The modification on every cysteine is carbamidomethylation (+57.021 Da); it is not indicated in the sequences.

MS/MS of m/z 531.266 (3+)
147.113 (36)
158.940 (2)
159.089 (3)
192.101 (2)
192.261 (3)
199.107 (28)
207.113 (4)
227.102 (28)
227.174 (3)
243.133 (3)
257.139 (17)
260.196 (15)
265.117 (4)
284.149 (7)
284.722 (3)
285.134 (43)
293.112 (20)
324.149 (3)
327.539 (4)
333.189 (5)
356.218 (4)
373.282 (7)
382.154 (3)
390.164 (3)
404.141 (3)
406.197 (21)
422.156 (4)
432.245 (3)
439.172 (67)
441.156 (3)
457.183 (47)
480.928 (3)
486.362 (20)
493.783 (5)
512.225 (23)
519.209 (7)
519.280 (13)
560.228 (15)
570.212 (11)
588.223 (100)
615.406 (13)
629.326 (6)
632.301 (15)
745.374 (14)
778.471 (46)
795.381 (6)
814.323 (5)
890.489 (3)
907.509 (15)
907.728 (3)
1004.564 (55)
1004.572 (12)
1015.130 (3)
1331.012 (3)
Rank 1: HFN(+0.98)GMPEYELLIK, 0.98
Molecular formula: C74H110N16O21S
Calculated mass: 1590.7752 Da
Matched intensity: 85%
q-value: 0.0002
Protein match: Vitellogenin-1 (vit-1, P55155)
Position in protein: 1193-1205
Organism: Caenorhabditis elegans
Precursor neutral mass: 1590.776 Da
Peak identities: y1 (147.113); y2 (260.196); y3 (373.282); y4 (486.362); y5 (615.406); y6 (778.471); y7 (907.509); y8 (1004.564); b2 (285.134); b4 (457.183); b5 (588.223); b7 (814.323); y7-NH3 (890.489); y8-H2O^2+ (493.783); b3-H2O (382.154); b4-H2O (439.172); b5-H2O (570.212); a2 (257.139); a5 (560.228); PE-CO internal (199.107); PE internal (227.102); LL internal (227.174); EL internal (243.133); EY-CO internal (265.117); EY internal (293.112); ELL internal (356.218); PEY internal (390.164); YEL internal (406.197); EYE internal (422.156); PEYE internal (519.209); YELL internal (519.280); PEYELL internal (745.374)

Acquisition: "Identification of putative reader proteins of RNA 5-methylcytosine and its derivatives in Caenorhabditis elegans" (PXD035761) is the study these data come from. The specimen is from Caenorhabditis elegans. Experimental condition: material: whole worm lysate, RNA bait pulldown; time: gravid adult; medium: NGM plates with E. coli HB101. Digestion protease: trypsin. Analysis was carried out on Q Exactive. Multiply charged fragments may be listed at their singly charged m/z, since the data were charge-deconvoluted.